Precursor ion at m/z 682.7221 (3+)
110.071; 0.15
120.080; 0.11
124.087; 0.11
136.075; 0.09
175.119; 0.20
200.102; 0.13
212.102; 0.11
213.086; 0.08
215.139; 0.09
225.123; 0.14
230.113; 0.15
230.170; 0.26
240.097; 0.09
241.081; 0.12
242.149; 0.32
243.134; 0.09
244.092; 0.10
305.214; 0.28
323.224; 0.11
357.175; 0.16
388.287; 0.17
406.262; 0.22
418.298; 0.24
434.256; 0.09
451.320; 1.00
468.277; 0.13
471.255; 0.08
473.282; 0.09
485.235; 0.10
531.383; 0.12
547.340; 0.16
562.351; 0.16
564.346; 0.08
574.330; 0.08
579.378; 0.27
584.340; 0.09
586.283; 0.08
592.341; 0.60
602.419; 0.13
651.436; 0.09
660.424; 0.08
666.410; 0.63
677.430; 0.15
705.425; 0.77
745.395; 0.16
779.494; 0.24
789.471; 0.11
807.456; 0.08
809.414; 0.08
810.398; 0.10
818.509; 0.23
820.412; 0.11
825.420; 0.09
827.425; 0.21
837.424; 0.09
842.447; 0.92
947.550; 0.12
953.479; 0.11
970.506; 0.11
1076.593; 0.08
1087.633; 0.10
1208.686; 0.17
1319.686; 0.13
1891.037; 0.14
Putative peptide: LQTQLNELQAQLSQK[TMTpro]
Est. probability: 99%
Also possible: none in contention
Theoretical neutral mass: 2045.1442 Da
Error: +0.2 ppm
Intensity explained: 33%
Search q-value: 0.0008
From protein: Nuclear mitotic apparatus protein 1 (Numa1, E9Q7G0)
Species: Mus musculus
Annotated peaks:
110.071; 0.15 <n/a>
120.080; 0.11 <n/a>
124.087; 0.11 <n/a>
136.075; 0.09 <n/a>
175.119; 0.20 <n/a>
200.102; 0.13 <n/a>
212.102; 0.11 <n/a>
213.086; 0.08 <n/a>
215.139; 0.09 <n/a>
225.123; 0.14 <b2-NH3>
230.113; 0.15 <n/a>
230.170; 0.26 <n/a>
240.097; 0.09 <n/a>
241.081; 0.12 <n/a>
242.149; 0.32 <b2>
243.134; 0.09 <n/a>
244.092; 0.10 <n/a>
305.214; 0.28 <cleaved tag>
323.224; 0.11 <n/a>
357.175; 0.16 <int. LNE>
388.287; 0.17 <n/a>
406.262; 0.22 <n/a>
418.298; 0.24 <n/a>
434.256; 0.09 <n/a>
451.320; 1.00 <y1>
468.277; 0.13 <n/a>
471.255; 0.08 <b4>
473.282; 0.09 <n/a>
485.235; 0.10 <int. QLNE>
531.383; 0.12 <n/a>
547.340; 0.16 <n/a>
562.351; 0.16 <y2-NH3>
564.346; 0.08 <n/a>
574.330; 0.08 <n/a>
579.378; 0.27 <y2>
584.340; 0.09 <b5>
586.283; 0.08 <n/a>
592.341; 0.60 <n/a>
602.419; 0.13 <n/a>
651.436; 0.09 <n/a>
660.424; 0.08 <n/a>
666.410; 0.63 <y3>
677.430; 0.15 <n/a>
705.425; 0.77 <n/a>
745.395; 0.16 <n/a>
779.494; 0.24 <y4>
789.471; 0.11 <n/a>
807.456; 0.08 <n/a>
809.414; 0.08 <b7-H2O>
810.398; 0.10 <b7-NH3>
818.509; 0.23 <n/a>
820.412; 0.11 <n/a>
825.420; 0.09 <n/a>
827.425; 0.21 <b7>
837.424; 0.09 <n/a>
842.447; 0.92 <n/a>
947.550; 0.12 <n/a>
953.479; 0.11 <n/a>
970.506; 0.11 <n/a>
1076.593; 0.08 <n/a>
1087.633; 0.10 <n/a>
1208.686; 0.17 <n/a>
1319.686; 0.13 <n/a>
1891.037; 0.14 <n/a>

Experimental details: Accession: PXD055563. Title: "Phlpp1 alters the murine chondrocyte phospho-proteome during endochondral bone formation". Source species: Mus musculus. Sample details: material: chondrocytes; extract: total protein (unenriched); fraction: 04. Proteolysis: trypsin. The experiment used Orbitrap Fusion Lumos as its mass spectrometer.